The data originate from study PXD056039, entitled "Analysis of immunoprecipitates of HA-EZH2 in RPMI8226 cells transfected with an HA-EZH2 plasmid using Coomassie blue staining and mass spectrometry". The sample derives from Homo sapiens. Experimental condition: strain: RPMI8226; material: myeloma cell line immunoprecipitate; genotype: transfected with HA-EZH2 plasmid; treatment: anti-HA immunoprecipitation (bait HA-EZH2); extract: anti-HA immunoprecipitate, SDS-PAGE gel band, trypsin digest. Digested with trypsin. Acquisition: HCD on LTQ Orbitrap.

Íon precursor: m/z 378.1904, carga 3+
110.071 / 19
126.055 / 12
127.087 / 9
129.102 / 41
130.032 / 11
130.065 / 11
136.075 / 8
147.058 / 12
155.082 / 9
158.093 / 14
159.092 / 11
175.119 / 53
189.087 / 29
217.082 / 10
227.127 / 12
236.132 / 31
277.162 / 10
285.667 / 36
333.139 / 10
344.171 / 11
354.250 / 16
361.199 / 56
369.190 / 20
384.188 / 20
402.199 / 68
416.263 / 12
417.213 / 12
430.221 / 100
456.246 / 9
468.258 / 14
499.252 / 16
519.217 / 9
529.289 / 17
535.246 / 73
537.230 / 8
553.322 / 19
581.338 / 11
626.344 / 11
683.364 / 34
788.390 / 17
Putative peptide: SEKGPVC[+71.0371]WR
Probability: 0.90
Error: -0.1 ppm; Intensity explained: 44%; Bond coverage: 7 of 8; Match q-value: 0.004; Organism: Homo sapiens; Precursor neutral mass: 1131.549 Da; Order not fixed by the main ion series: S1-E2
Labelled peaks:
127.087 int. GP-28
155.082 int. GP
158.093 y(1)-17
159.092 W immonium
175.119 y(1)
189.087 a(2)
217.082 b(2)
344.171 y(2)-17
361.199 y(2)
384.188 b(4)-18
402.199 b(4)
499.252 b(5)
535.246 y(3)
788.390 y(6)